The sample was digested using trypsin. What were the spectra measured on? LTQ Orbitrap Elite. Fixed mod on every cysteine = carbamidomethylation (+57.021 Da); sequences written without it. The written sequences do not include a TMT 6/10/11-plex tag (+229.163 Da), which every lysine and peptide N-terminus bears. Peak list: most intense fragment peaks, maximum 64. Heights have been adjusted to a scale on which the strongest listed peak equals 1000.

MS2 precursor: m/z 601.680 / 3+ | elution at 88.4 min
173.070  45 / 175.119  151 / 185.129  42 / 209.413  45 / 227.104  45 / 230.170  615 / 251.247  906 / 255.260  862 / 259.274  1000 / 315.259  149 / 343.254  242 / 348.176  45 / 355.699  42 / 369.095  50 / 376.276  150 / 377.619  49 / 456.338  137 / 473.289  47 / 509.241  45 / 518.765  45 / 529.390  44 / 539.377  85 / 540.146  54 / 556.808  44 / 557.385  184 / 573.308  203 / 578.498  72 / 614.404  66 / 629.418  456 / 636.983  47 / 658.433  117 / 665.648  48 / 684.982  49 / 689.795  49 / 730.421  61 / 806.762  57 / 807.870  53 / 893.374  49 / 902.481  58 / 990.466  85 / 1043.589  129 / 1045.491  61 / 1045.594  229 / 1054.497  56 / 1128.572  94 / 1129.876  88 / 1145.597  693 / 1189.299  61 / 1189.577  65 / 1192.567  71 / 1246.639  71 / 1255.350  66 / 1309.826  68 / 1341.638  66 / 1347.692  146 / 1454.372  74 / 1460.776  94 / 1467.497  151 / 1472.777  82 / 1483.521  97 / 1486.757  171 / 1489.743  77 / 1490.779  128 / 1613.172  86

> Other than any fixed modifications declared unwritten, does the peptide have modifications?
No, none to report.

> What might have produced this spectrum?
LLTTPEEEKER
How sure: 99%

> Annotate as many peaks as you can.
| m/z | ion |
|---|---|
| 1145.597 | y7+ |
| 230.170 | whole tag |
| 343.254 | b1+ |
| 573.308 | y7++ |
| 557.385 | b3+ |
| 175.119 | y1+ |
| 315.259 | a1+ |
| 1347.692 | y9+ |
| 456.338 | b2+ |
| 658.433 | b4+ |
| 1460.776 | y10+ |
| 1128.572 | y7-NH3+ |
| 539.377 | b3-H2O+ |
| 1246.639 | y8+ |
| 902.481 | y5-NH3+ |
| 529.390 | a3+ |

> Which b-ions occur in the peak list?
b1, b2, b3 and b4.

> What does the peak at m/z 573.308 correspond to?
The ion at m/z 573.308 is y7++, corresponding to the last 7 residues (PEEEKER), charge 2+.

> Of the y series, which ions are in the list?
y1, y7, y8, y9 and y10.

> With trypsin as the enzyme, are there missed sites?
Cleavage did not occur after K9; the total is 1.